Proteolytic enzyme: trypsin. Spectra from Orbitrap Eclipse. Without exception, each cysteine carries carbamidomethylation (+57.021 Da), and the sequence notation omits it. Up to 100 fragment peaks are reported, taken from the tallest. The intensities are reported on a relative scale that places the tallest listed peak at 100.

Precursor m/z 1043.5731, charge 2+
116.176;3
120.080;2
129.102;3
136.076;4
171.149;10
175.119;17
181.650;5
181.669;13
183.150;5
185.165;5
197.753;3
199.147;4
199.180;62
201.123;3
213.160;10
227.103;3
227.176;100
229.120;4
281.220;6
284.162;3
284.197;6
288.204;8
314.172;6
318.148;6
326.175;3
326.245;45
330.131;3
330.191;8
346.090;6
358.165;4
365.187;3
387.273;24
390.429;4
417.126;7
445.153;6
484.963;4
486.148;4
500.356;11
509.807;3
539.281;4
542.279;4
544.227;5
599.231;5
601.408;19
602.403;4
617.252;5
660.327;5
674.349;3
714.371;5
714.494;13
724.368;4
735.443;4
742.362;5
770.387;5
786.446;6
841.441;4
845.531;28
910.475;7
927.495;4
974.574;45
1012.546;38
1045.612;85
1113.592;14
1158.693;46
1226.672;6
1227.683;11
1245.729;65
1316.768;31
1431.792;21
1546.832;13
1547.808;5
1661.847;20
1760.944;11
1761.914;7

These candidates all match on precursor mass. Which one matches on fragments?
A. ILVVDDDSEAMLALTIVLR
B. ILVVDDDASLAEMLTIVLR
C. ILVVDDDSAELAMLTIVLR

(B)
b and y ion matches: 14 for A, 19 for B and 16 for C.

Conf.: 99%
Identified fragments:
ion	m/z
y(1)	175.119
int. LV-CO	185.165
a(2)	199.180
int. SL	201.123
int. LV	213.160
b(2)	227.176
y(2)	288.204
int. VVD	314.172
b(3)	326.245
int. VDD	330.131
int. DDD	346.090
y(3)	387.273
int. DDDA	417.126
y(4)	500.356
y(5)	601.408
y(6)	714.494
b(7)	770.387
b(8)	841.441
y(7)	845.531
y(8)	974.574
y(9)	1045.612
y(10)	1158.693
y(11)	1245.729
y(12)	1316.768
y(13)	1431.792
y(14)	1546.832
y(15)	1661.847